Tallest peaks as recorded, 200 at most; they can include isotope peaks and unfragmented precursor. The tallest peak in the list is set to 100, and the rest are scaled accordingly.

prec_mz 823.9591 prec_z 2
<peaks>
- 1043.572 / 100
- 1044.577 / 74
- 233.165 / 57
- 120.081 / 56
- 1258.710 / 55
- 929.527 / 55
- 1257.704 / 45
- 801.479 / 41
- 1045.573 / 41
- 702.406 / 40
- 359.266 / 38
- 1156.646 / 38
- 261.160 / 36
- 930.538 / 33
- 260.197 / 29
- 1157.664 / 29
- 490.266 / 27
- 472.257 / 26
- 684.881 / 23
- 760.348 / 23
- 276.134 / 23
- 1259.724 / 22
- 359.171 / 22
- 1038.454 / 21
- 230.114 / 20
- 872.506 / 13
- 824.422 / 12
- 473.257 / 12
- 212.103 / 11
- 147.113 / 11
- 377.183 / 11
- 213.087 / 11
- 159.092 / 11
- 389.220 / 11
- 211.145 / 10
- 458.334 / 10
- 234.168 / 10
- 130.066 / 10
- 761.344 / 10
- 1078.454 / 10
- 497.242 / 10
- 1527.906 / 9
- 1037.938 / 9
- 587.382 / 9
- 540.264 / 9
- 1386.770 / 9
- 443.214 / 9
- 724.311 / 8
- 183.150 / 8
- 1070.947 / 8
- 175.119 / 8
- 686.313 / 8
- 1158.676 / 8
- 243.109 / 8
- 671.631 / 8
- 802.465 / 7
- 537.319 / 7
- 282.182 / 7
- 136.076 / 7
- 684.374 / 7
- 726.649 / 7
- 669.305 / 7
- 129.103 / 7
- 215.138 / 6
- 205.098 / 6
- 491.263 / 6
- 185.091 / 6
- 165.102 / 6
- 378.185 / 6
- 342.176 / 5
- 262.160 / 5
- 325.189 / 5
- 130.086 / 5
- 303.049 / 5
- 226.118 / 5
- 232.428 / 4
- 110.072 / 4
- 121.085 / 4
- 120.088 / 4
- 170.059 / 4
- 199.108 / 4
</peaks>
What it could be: {"IFQTLNGAVDEVVLK isolated at M+1": 0.90}
PTMs: none; Molecular formula: C75H124N18O23; Theoretical neutral mass: 1644.9087 Da; Protein match: Procollagen-lysine,2-oxoglutarate 5-dioxygenase 2 (PLOD2, O00469); Location: 218-232; Neutral mass: 1645.904 Da (M+1 peak)
Labelled peaks: y10 at 1043.572, y10 isotope at 1044.577, a2 at 233.165, immonium F at 120.081, y12 isotope at 1258.710, y9 at 929.527, y12 at 1257.704, y7 at 801.479, y10 2nd isotope at 1045.573, y6 at 702.406, y3 at 359.266, y11 at 1156.646, b2 at 261.160, y9 isotope at 930.538, y2 at 260.197, b4 at 490.266, b4-H2O at 472.257, y13-NH3++ at 684.881, internal-FQ at 276.134, internal-FQT-H2O at 359.171, internal-QT at 230.114, y8 at 872.506, b4-H2O isotope at 473.257, internal-QT-H2O at 212.103, y1 at 147.113, internal-FQT at 377.183, b3 at 389.220, y4 at 458.334, a2 isotope at 234.168, y5 at 587.382, internal-VDEV at 443.214, internal-NGA at 243.109, y13-H2O++ at 684.374, y1-H2O at 129.103, internal-TL at 215.138, internal-FQT isotope at 378.185, internal-NGAV at 342.176, y1-NH3 at 130.086, immonium F isotope at 121.085

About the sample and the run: The material is from Homo sapiens. Digestion enzyme: trypsin. Tandem mass spectra were obtained by HCD.